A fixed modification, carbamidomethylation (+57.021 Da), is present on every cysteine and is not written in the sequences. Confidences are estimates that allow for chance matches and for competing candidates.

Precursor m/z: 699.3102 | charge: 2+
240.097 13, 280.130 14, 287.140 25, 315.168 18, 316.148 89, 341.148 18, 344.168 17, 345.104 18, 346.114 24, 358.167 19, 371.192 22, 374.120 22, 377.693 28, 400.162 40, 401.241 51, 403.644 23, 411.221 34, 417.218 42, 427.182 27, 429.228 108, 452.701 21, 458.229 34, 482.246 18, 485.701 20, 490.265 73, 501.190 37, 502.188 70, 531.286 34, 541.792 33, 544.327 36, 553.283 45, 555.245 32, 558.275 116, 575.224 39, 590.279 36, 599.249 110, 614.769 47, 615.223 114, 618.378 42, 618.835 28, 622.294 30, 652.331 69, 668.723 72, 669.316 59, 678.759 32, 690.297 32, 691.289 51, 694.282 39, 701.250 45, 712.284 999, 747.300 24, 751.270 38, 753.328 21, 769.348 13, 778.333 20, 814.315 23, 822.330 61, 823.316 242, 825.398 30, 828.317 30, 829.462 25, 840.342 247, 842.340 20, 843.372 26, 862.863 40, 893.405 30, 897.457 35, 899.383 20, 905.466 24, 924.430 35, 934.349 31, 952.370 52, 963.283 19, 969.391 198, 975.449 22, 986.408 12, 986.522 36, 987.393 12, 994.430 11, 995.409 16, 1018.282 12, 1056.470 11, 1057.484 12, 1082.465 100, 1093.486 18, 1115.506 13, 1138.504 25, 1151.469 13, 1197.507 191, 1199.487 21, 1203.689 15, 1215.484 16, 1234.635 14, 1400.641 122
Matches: {"SIDLEQPNCAGGH": "99%"}
Calculated mass: 1396.6041 Da
Precursor mass error: +1.2 ppm
Share of listed intensity explained: 55%
Bonds covered: 7 of 12
From protein: Integrin alpha-7 (ITGA7, Q13683)
Protein positions: 531-543
Measured neutral mass: 1396.606 Da
Peaks accounted for:
- b3, 316.148
- int LEQ, 371.192
- a4, 401.241
- b4-H2O, 411.221
- b4, 429.228
- y5, 501.190
- b5, 558.275
- y11^2, 599.249
- y6, 615.223
- b6-NH3, 669.316
- precursor-H2O^2, 690.297
- y7, 712.284
- y8-NH3, 823.316
- y8, 840.342
- y9-NH3, 952.370
- y9, 969.391
- y10, 1082.465
- y11, 1197.507

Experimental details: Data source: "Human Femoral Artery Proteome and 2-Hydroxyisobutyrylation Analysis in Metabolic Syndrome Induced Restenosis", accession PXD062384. The sample was sourced from Homo sapiens. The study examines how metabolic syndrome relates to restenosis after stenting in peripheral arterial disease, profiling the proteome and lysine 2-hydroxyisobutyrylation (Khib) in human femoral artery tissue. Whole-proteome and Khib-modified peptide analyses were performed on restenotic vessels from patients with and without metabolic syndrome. The protease here was trypsin. The mass spectrometer was timsTOF Pro. Note that fragments of known charge are reported as if singly charged.